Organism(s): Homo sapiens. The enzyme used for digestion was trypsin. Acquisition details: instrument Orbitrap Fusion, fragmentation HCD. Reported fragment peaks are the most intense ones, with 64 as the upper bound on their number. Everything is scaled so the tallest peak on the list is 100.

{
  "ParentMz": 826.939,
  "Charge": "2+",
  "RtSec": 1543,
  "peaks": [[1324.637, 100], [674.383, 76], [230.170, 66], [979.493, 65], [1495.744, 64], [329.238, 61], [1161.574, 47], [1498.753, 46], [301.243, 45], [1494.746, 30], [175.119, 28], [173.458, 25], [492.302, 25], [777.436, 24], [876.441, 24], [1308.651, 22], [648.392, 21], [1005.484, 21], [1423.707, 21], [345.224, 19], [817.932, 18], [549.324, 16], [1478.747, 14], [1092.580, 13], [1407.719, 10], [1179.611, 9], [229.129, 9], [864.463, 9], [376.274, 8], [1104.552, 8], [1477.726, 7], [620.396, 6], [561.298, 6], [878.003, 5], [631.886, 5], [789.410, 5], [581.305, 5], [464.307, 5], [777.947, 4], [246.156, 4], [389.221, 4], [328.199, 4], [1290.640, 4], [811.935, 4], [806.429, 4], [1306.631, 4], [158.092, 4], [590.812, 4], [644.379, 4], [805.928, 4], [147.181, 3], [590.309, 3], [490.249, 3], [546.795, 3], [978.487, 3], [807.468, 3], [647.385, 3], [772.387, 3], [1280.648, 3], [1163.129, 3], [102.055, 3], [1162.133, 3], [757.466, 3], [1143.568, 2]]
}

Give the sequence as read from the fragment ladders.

From precursor m/z 826.939 and charge 2+, the neutral mass comes to 1651.863 Da.

Series: y; read from: C-terminus; start: water plus a proton (19.018):
y1 175.119: +156.101 = R
y2 246.156: +71.037 = A
y3 345.224: +99.068 = V
y5 561.298: +216.074 = possibly D + T, or E + S
y6 674.383: +113.085 = L/I
y7 789.410: +115.027 = D
y8 876.441: +87.031 = S
y9 1005.484: +129.043 = E
y10 1104.552: +99.068 = V
y11 1161.574: +57.022 = G
y12 1324.637: +163.063 = Y
Spacing between the final y ion and MH+: 328.23 = V with the terminal +229.16

Stepping through the b ions from the N-terminus, beginning from a proton (1.007):
b1 329.238: +328.231 = V with the terminal +229.16
b2 492.302: +163.064 = Y
b3 549.324: +57.022 = G
b4 648.392: +99.068 = V
b5 777.436: +129.044 = E
b6 864.463: +87.027 = S
b7 979.493: +115.030 = D
b8 1092.580: +113.087 = L/I
b9 1179.611: +87.031 = S
b10 1308.651: +129.040 = E
b11 1407.719: +99.068 = V
b12 1478.747: +71.028 = A
Remaining mass between the last b ion and MH+ - H2O: 156.11 = R

Match: [+229.1629]-VYGVESDLSEVAR, calculated mass 1651.862 Da. These steps cannot tell L from I.

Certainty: 99%
Peak labels: 175.119: y1+ | 246.156: y2+ | 345.224: y3+ | 561.298: y5+ | 674.383: y6+ | 789.410: y7+ | 876.441: y8+ | 1005.484: y9+ | 1104.552: y10+ | 1161.574: y11+ | 1324.637: y12+ | 329.238: b1+ | 492.302: b2+ | 549.324: b3+ | 648.392: b4+ | 777.436: b5+ | 864.463: b6+ | 979.493: b7+ | 1092.580: b8+ | 1179.611: b9+ | 1308.651: b10+ | 1407.719: b11+ | 1478.747: b12+ | 158.092: y1-NH3+ | 229.129: y2-NH3+ | 328.199: y3-NH3+ | 772.387: y7-NH3+ | 1143.568: y11-H2O+ | 1306.631: y12-H2O+ | 1290.640: b10-H2O+ | 301.243: a1+ | 464.307: a2+ | 620.396: a4+ | 1280.648: a10+ | 817.932: prec-H2O++ | 102.055: immonium E | 230.170: intact tag